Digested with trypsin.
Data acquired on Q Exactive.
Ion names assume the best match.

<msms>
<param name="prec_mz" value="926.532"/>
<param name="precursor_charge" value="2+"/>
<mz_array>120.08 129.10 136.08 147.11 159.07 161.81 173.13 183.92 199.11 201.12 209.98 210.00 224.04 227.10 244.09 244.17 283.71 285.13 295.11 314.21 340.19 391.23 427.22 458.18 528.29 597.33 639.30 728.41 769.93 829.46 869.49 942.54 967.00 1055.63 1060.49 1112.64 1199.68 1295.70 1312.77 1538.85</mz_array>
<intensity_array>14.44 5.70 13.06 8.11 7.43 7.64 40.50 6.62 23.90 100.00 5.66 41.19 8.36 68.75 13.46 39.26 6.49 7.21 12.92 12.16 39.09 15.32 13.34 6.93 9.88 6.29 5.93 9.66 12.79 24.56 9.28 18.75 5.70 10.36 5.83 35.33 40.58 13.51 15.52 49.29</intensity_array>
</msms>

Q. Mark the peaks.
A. 147.11 (y(1) +K), 244.17 (y(2) +P), 391.23 (y(3) +F), 528.29 (y(4) +H), 728.41 (y(6) +SL), 829.46 (y(7) +T), 942.54 (y(8) +I), 1055.63 (y(9) +L), 1112.64 (y(10) +G), 1199.68 (y(11) +S), 1312.77 (y(12) +L), 1538.85 (y(14) +PE), 769.93 (y(14)^2), 201.12 (b(2) +SL), 314.21 (b(3) +L), 129.10 (y(1)-H2O), 173.13 (a(2)), 199.11 (int(PE-CO)), 227.10 (int(PE)), 285.13 (int(HF)), 340.19 (int(LPE)), 427.22 (int(PELS)), 597.33 (int(PELSGL)), 120.08 (imm. F)

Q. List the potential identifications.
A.
1) SLLPELSGLITSLHFPK (99%)

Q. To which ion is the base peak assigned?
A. m/z 201.12: b(2), the first 2 residues (SL), charge 1+.

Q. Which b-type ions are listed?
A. b2 and b3.

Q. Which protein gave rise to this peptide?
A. Glycine--tRNA ligase beta subunit (glyS, P54381), residues 129 to 145.